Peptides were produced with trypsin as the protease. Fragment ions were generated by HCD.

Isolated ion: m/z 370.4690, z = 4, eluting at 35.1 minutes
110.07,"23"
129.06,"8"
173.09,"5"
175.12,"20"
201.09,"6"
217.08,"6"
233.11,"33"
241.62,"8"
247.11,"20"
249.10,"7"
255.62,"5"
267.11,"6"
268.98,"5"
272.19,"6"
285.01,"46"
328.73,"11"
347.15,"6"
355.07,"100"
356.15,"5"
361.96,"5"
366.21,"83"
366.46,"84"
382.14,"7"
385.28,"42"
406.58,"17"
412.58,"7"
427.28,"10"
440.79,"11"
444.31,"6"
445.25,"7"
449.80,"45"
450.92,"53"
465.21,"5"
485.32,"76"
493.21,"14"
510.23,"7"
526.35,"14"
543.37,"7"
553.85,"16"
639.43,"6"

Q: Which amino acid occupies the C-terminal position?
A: Arginine, i.e. R.

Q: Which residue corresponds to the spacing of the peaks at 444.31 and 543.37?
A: A difference of 99.06 is observed; it matches valine (V), residue mass 99.07.

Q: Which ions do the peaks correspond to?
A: 175.12 = y1 +R, 444.31 = y3 +LR, 543.37 = y4 +V, 272.19 = y4 2+, 328.73 = y5 2+ +I, 385.28 = y6 2+ +L, 449.80 = y7 2+ +E, 485.32 = y8 2+ +A, 553.85 = y9 2+ +H, 412.58 = y10 3+ +E, 450.92 = y11 3+ +D, 510.23 = b4, 255.62 = b4 2+, 427.28 = y3-NH3, 526.35 = y4-NH3, 639.43 = y5-NH3, 440.79 = y7-H2O 2+, 356.15 = b3-NH3, 493.21 = b4-NH3, 247.11 = b4-NH3 2+, 347.15 = b6-NH3 2+, 366.21 = parent-NH3 4+, 173.09 = int. AE-CO, 201.09 = int. AE, 249.10 = int. EH-H2O, 267.11 = int. EH, 382.14 = int. DEH, 110.07 = imm. H, 366.46 = parent-NH3 4+ M+1

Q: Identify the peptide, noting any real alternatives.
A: KDEHAELIVLRR
Conf.: very strong, 99%
Next best: none close

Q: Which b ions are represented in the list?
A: b4.

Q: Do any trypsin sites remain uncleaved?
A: The number of missed sites is 2: after K1 and R11.

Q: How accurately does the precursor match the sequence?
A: From the calculated m/z, 370.4664, an error of +7.0 ppm follows.